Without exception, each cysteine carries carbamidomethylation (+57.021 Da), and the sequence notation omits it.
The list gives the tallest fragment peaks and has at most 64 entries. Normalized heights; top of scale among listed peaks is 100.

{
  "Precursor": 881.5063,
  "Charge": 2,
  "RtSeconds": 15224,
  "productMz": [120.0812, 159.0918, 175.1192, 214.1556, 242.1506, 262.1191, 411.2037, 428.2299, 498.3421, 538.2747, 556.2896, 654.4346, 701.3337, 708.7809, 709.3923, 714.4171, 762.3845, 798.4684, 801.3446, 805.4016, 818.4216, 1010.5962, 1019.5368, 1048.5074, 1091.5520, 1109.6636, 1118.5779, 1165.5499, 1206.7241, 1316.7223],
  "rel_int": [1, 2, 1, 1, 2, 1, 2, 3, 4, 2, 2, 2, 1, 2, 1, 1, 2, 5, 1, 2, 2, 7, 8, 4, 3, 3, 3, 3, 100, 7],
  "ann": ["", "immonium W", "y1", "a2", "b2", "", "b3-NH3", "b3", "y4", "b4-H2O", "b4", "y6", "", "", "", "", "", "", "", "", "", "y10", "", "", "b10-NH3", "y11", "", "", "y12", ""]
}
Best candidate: QLWQPVEGGLGVPLLR
Confidence: 99%
Mass error: +2.4 ppm; Explained intensity: 75%; Backbone bonds with an ion: 8 of 15; Source protein: Putative GCN1 (BN1205_024090, A0A0F7UX84); Residues: 237-252; Order taken from the database: Q1-L2, E7-L10, G11-V12, P13-L15

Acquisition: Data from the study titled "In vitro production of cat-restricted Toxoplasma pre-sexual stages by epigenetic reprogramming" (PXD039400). Species listed for the study: Homo sapiens and Toxoplasma gondii RH. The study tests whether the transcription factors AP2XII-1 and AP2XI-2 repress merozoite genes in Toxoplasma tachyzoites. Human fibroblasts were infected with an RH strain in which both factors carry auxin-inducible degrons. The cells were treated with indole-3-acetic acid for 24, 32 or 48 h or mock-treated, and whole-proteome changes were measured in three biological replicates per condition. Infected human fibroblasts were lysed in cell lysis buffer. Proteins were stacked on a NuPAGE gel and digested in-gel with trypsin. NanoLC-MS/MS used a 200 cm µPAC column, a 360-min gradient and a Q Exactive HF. Recorded for this sample: strain: RH AP2XII-1 mAID / AP2XI-2 mAID; material: infected human foreskin fibroblast cells; genotype: AP2XII-1 and AP2XI-2 conditional double knockdown (auxin-inducible degron); treatment: indole-3-acetic acid (AP2 depletion); time: 48 h; medium: DMEM with 10% fetal bovine serum. Protease used: trypsin. The data come from Q Exactive HF.